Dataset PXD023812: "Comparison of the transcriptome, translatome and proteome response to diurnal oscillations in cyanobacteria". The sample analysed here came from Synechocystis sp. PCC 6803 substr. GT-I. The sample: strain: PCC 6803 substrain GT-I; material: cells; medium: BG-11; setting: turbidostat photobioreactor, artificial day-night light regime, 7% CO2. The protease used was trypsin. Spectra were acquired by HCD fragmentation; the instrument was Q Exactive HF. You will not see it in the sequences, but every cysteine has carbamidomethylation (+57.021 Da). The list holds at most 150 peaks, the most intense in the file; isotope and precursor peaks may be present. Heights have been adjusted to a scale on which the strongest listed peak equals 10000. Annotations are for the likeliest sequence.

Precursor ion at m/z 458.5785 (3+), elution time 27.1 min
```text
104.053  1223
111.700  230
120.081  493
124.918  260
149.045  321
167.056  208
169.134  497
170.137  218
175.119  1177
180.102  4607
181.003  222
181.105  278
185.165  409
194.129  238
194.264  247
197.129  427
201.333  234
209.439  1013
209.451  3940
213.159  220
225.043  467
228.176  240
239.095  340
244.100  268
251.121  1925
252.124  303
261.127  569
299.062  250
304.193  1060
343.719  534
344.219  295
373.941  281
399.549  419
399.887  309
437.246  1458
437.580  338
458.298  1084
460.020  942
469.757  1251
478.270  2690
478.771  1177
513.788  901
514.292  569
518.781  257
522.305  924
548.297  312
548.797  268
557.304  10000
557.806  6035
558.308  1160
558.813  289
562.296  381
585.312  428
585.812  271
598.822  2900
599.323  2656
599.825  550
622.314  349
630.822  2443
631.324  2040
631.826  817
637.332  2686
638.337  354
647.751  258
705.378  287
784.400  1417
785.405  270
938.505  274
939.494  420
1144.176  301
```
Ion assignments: 175.119 [y_1 +R]; 343.719 [y_5++]; 478.270 [y_8++ +PGD]; 513.788 [y_9++ +A]; 557.304 [y_10++ +S]; 630.822 [y_11++ +M[Oxidation]]; 261.127 [b_2 +LM[Oxidation]]; 938.505 [y_8-NH3]; 469.757 [y_8-NH3++]; 548.297 [y_10-H2O++]; 598.822 [y_11-CH4SO++]; 622.314 [y_11-NH3++]; 197.129 [b_2-CH4SO]; 437.246 [prec-CH4SO+++]; 104.053 [M immonium]; 344.219 [y_5++ isotope]; 437.580 [prec-CH4SO+++ isotope]; 478.771 [y_8++ isotope]; 514.292 [y_9++ isotope]; 548.797 [y_10-H2O++ isotope]; 557.806 [y_10++ isotope]; 558.308 [y_10++ 2nd isotope]; 558.813 [y_10++ 3rd isotope]; 599.323 [y_11-CH4SO++ isotope]; 599.825 [y_11-CH4SO++ 2nd isotope]; 631.324 [y_11++ isotope]; 631.826 [y_11++ 2nd isotope]
Suggested sequence: LM[Oxidation]SAPGDRELLR - almost certain, 99%
Modified residues: oxidation on M2
Calculated monoisotopic mass: 1372.7133 Da
Precursor error: +0.3 ppm
Backbone bonds with an ion: 6 of 11
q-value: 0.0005
Observed mass: 1372.714 Da